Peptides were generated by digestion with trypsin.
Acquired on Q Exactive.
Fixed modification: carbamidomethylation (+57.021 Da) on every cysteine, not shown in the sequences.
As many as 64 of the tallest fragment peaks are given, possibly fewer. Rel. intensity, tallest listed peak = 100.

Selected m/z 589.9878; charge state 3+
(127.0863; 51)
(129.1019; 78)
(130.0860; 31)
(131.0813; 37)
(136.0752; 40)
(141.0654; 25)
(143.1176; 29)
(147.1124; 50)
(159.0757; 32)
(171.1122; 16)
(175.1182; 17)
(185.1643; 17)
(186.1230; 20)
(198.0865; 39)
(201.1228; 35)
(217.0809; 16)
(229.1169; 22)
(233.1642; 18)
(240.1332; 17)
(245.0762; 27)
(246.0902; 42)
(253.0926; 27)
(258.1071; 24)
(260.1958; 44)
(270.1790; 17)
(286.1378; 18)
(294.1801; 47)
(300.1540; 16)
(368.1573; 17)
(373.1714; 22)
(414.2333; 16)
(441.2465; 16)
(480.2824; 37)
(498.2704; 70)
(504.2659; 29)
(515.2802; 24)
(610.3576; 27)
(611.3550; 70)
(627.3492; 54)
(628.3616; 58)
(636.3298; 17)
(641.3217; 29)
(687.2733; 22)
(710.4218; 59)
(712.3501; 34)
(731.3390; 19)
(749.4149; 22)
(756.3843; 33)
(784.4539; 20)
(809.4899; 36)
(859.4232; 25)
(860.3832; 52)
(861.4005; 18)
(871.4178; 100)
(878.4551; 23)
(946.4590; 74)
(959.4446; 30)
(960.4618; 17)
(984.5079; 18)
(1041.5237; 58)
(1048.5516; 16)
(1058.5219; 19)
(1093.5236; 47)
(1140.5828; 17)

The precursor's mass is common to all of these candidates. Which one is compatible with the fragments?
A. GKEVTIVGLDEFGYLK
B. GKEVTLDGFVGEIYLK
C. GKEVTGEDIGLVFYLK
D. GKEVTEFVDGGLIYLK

A, i.e. GKEVTIVGLDEFGYLK.

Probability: 99%
What each peak is:
y1 147.1124
y2 260.1958
y4 480.2824
y5 627.3492
y6 756.3843
y7 871.4178
y8 984.5079
y9 1041.5237
y10 1140.5828
b2 186.1230
b4 414.2333
b5 515.2802
b6 628.3616
b8 784.4539
y1-H2O 129.1019
y1-NH3 130.0860
b6-H2O 610.3576
b10-NH3^2 498.2704
b12-NH3^2 636.3298
internal IVG 270.1790
internal GLD 286.1378
internal FGY 368.1573
imm(Y) 136.0752
Likely also present: GTGSAADLFSFAHDEIK [z=3] - b2 159.0757, y4 504.2659, y5 641.3217, y7 859.4232, y8 946.4590, y9 1093.5236